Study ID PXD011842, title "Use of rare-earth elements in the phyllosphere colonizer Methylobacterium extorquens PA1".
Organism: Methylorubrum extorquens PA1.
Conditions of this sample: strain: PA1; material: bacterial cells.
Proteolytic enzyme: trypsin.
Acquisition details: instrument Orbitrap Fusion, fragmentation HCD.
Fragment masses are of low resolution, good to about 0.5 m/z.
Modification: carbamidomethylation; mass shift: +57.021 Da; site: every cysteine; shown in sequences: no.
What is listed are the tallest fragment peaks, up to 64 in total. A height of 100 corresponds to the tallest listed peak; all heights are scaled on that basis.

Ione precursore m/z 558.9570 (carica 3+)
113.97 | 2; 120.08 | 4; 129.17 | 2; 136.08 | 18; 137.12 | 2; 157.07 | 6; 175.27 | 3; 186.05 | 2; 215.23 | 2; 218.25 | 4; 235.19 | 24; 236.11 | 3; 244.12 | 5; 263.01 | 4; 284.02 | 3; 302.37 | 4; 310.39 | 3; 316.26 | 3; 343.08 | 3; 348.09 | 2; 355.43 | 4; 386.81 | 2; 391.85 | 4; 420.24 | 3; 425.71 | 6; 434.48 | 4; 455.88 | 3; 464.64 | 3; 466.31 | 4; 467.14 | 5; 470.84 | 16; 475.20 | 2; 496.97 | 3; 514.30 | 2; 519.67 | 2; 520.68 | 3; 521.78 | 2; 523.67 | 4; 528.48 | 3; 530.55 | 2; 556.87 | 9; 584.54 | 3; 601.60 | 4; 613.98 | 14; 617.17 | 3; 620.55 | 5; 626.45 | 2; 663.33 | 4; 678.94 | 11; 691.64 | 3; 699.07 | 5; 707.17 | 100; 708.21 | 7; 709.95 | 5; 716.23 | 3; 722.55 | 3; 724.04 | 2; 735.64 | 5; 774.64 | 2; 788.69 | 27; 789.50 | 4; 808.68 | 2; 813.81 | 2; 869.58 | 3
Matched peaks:
707.17	y14++
788.69	y15++
235.19	a2
136.08	Imm-Y
470.84	y9++
613.98	y12++
556.87	y11++
263.01	b2
175.27	y1
626.45	y6
Peptide call: VYGENGDGTRPAIVAR
ID confidence: very high
Formula: C71H115N23O24 | Calculated monoisotopic mass: 1673.8485 Da | Bond coverage: 7 of 15 | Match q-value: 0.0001